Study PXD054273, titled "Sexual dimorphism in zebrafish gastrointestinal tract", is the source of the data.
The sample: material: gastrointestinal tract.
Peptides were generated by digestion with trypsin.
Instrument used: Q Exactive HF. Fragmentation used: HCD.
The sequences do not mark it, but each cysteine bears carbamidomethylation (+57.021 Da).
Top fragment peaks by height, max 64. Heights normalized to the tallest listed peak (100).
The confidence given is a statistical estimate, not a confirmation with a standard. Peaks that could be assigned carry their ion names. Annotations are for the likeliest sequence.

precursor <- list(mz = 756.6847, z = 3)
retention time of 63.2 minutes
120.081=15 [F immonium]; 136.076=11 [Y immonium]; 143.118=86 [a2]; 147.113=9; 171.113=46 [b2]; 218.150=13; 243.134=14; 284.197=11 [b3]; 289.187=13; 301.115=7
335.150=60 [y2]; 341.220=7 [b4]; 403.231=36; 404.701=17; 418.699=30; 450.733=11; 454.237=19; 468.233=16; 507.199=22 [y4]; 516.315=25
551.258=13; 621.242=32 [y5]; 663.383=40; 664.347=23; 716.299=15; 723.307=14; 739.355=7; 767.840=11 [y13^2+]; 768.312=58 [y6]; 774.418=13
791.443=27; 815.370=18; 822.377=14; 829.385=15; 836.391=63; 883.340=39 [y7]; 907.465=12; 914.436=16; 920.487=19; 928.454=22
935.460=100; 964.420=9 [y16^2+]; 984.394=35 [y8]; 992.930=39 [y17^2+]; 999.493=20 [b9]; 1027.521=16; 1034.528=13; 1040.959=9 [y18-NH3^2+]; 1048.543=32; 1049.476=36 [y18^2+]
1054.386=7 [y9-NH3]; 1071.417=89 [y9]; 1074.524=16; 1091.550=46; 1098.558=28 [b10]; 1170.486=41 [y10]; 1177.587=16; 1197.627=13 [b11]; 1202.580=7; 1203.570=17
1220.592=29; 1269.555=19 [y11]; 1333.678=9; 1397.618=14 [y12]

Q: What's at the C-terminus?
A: Arginine, i.e. R.

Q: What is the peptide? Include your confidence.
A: GILGYTEHQVVSTDFNGDCR 99%

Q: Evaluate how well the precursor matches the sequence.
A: The computed m/z is 756.6832; the error is therefore +2.0 ppm.

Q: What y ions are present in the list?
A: y2, y4, y5, y6, y7, y8, y9, y10, y11, y12, y13, y16, y17 and y18.